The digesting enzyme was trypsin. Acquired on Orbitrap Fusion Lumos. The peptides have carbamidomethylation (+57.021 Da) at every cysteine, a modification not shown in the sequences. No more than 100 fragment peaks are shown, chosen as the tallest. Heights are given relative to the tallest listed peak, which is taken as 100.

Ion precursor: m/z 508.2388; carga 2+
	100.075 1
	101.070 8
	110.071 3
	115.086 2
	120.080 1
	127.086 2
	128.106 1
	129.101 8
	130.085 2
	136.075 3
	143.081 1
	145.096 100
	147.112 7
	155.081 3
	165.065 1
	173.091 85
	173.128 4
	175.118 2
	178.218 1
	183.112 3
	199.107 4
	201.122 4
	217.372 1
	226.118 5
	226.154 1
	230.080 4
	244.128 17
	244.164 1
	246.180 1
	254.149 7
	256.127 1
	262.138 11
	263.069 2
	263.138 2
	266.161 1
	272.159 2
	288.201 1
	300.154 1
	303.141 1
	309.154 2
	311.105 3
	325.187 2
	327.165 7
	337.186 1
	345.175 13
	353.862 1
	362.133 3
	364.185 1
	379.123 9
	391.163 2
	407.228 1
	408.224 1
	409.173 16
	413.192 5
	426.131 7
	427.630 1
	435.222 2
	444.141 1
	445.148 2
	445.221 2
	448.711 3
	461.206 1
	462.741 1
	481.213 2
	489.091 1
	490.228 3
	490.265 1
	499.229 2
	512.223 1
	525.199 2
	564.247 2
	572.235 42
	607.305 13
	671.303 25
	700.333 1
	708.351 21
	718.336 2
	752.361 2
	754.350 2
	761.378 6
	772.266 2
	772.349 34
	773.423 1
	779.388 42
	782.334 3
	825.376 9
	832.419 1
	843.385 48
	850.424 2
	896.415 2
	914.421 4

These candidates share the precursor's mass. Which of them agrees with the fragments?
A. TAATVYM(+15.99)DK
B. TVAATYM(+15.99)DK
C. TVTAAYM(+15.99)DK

The answer is A, TAATVYM(+15.99)DK. b and y ions matched in the spectrum: 12 for A, 9 for B and 8 for C.

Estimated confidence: high, 99%
Annotation:
* 115.086 = int AA-CO
* 129.101 = y1-H2O
* 130.085 = y1-NH3
* 136.075 = immonium Y
* 143.081 = int AA
* 145.096 = a2
* 147.112 = y1
* 155.081 = b2-H2O
* 173.091 = b2
* 173.128 = int TV-CO
* 183.112 = int TV-H2O
* 201.122 = int TV
* 226.118 = b3-H2O
* 244.128 = b3
* 254.149 = int ATV-H2O
* 262.138 = y2
* 263.069 = int M(+15.99)D
* 263.138 = int VY
* 272.159 = int ATV
* 311.105 = int YM(+15.99)
* 327.165 = b4-H2O
* 345.175 = b4
* 364.185 = int TVY
* 391.163 = y3-H2O
* 409.173 = y3
* 413.192 = y7-H2O^2
* 426.131 = int YM(+15.99)D
* 435.222 = int ATVY
* 448.711 = y8-H2O^2
* 499.229 = precursor-H2O^2
* 525.199 = int VYM(+15.99)D
* 572.235 = y4
* 607.305 = b6
* 671.303 = y5
* 708.351 = y6-CH4SO
* 772.349 = y6
* 779.388 = y7-CH4SO
* 825.376 = y7-H2O
* 843.385 = y7
* 850.424 = y8-CH4SO
* 896.415 = y8-H2O
* 914.421 = y8